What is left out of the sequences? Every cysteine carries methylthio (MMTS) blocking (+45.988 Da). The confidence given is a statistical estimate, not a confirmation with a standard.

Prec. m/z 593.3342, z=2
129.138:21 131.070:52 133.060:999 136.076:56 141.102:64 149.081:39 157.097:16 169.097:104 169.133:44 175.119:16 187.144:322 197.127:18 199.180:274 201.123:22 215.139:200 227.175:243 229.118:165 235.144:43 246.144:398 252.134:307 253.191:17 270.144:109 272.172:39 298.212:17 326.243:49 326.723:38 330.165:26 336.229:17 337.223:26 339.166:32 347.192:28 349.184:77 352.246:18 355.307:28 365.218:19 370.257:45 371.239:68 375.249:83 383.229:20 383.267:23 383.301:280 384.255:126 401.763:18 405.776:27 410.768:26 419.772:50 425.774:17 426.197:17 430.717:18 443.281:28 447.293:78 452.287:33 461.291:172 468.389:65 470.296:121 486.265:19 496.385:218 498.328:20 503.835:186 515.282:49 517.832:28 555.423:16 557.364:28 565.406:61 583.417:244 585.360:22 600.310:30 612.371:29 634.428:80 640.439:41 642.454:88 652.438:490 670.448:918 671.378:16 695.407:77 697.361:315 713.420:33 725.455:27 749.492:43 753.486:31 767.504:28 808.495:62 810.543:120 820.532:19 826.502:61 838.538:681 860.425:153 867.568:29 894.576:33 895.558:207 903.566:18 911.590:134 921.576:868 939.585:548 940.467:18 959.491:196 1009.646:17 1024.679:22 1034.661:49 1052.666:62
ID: LIVYPNDVPR, fairly confident, 90%
PTMs: none
Chemical formula: C55H88N14O15
Calculated monoisotopic mass: 1184.6554 Da
Error: -1.3 ppm
Intensity explained: 13%
Bond coverage: 8 of 9
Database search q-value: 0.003
Cleavage: one end was not made by the enzyme
Order taken from the database: none
Marked peaks: 175.119 y1 | 272.172 y2 | 371.239 y3 | 486.265 y4 | 600.310 y5 | 697.361 y6 | 349.184 y6²⁺ | 860.425 y7 | 430.717 y7²⁺ | 959.491 y8 | 227.175 b2 | 326.243 b3 | 199.180 a2 | 136.076 imm Y

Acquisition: Taxon: Marchantia polymorpha. enzyme=trypsin. Instrument: Orbitrap Exploris 480, HCD.